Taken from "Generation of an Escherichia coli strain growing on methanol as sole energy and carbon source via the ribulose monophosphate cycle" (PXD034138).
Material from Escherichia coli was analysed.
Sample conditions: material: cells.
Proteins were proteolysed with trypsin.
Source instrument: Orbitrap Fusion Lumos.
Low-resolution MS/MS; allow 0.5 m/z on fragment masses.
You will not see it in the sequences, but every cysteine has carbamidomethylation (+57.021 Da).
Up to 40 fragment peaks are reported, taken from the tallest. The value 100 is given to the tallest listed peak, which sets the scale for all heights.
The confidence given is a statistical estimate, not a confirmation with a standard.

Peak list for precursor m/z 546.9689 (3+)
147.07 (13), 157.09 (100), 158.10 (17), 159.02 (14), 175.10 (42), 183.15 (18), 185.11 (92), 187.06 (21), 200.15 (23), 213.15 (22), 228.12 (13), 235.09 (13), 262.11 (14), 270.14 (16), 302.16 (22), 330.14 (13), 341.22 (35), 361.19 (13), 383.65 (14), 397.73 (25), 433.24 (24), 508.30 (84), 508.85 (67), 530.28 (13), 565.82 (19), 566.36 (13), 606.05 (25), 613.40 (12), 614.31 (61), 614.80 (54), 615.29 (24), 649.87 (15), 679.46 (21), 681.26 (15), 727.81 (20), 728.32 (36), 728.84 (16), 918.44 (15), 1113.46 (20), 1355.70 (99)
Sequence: ALVGAPDGSQIIRGER
Confidence: firm
Calculated mass: 1637.8849 Da
Error: -0.0 ppm
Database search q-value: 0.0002
Protein: Porphobilinogen deaminase (hemC, Q8XAP3)
Position in protein: 261-276
Ion assignments:
147.07 13 unassigned
157.09 100 a2 or y1-H2O
158.10 17 unassigned
159.02 14 unassigned
175.10 42 y1
183.15 18 unassigned
185.11 92 b2
187.06 21 unassigned
200.15 23 unassigned
213.15 22 unassigned
228.12 13 unassigned
235.09 13 unassigned
262.11 14 unassigned
270.14 16 unassigned
302.16 22 unassigned
330.14 13 unassigned
341.22 35 b4 or b8^2
361.19 13 y3
383.65 14 unassigned
397.73 25 unassigned
433.24 24 unassigned
508.30 84 y9^2
508.85 67 unassigned
530.28 13 unassigned
565.82 19 y10^2
566.36 13 unassigned
606.05 25 unassigned
613.40 12 y5-NH3
614.31 61 y11^2
614.80 54 unassigned
615.29 24 unassigned
649.87 15 y12^2
679.46 21 unassigned
681.26 15 b8
727.81 20 unassigned
728.32 36 y14^2
728.84 16 unassigned
918.44 15 unassigned
1113.46 20 unassigned
1355.70 99 y13